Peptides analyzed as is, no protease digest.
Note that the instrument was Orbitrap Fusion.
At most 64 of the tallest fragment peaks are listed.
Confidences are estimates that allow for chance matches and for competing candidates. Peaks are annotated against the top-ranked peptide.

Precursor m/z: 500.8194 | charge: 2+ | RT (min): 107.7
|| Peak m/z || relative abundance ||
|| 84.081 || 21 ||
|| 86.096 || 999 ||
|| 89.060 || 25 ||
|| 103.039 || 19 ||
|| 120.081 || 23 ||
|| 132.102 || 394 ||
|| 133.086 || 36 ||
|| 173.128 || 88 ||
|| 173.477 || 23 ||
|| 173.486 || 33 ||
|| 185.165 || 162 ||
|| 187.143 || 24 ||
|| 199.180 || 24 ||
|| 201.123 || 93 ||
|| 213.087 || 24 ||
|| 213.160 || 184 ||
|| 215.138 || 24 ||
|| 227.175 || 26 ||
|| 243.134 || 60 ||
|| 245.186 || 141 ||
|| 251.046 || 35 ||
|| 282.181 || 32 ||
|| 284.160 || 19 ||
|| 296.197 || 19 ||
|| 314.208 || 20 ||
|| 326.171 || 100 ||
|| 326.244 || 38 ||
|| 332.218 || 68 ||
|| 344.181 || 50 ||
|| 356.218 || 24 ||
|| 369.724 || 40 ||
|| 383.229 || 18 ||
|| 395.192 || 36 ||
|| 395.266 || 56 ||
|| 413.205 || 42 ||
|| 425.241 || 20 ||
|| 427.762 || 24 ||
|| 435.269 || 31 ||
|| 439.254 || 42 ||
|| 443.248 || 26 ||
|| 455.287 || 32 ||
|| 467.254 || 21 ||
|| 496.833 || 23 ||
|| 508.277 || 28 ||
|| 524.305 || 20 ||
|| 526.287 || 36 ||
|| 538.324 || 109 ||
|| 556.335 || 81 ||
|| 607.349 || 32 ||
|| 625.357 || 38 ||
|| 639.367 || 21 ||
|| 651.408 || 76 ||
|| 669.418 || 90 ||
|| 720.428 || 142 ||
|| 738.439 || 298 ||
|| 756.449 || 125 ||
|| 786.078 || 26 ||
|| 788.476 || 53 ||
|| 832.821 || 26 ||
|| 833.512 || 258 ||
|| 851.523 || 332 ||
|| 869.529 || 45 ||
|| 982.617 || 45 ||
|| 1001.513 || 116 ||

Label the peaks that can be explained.
132.102: y(1) +L, 245.186: y(2) +L, 332.218: y(3) +S, 788.476: y(7), 213.160: b(2) +VI, 326.244: b(3) +I, 455.287: b(4) +E, 556.335: b(5) +T, 669.418: b(6) +I, 756.449: b(7) +S, 869.529: b(8) +L, 227.175: y(2)-H2O, 314.208: y(3)-H2O, 538.324: b(5)-H2O, 651.408: b(6)-H2O, 738.439: b(7)-H2O, 851.523: b(8)-H2O, 185.165: a(2), 173.128: internal-IS-CO, 187.143: internal-TI-CO, 201.123: internal-IS, 215.138: internal-TI, 243.134: internal-IE, 326.171: internal-IET-H2O, 344.181: internal-IET, 356.218: internal-IIE, 86.096: Imm-L/I

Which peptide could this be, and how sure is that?
VIIETISLL (high, 98%)

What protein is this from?
ATP synthase F(0) complex subunit a (MT-ATP6, P00846), residues 142 to 150.

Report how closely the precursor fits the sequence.
Using the theoretical m/z of 500.8181, one obtains an error of +2.6 ppm.

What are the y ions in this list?
y1, y2, y3 and y7.

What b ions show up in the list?
b2, b3, b4, b5, b6, b7 and b8.